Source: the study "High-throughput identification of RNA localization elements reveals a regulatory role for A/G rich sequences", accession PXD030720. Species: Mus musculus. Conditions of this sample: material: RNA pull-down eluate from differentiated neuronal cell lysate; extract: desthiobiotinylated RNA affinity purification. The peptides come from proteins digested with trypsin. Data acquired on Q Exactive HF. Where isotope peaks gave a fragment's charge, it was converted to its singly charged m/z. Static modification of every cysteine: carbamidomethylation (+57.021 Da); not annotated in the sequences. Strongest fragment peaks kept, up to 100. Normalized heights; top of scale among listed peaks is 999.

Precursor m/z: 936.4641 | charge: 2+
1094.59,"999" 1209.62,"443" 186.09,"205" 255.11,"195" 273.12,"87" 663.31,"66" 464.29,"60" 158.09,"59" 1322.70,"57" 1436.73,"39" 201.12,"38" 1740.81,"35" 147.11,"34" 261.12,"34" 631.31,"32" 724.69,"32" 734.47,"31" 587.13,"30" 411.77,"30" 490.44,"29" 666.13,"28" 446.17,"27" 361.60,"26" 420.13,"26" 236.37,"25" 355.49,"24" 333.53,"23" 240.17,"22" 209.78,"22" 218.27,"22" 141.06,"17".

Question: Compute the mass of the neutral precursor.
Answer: 1870.914 Da, i.e. (m/z − 1.00728) × 2.

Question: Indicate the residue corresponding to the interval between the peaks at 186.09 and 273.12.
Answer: The match is serine (S): gap 87.03, residue mass 87.03.

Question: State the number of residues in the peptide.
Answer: Its length is 16 residues.

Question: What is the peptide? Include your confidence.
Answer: NASYNLDPYIQEFGIK
Posterior probability: 0.99
Could also be: none in contention

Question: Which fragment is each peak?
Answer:
147.11 → y_1
464.29 → y_4
1094.59 → y_9
1209.62 → y_10
1322.70 → y_11
1436.73 → y_12
186.09 → b_2
273.12 → b_3
663.31 → b_6
255.11 → b_3-H2O
158.09 → a_2
261.12 → int. PY

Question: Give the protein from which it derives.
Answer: Protein argonaute-1 (Ago1, Q8CJG1), residues 383 to 398.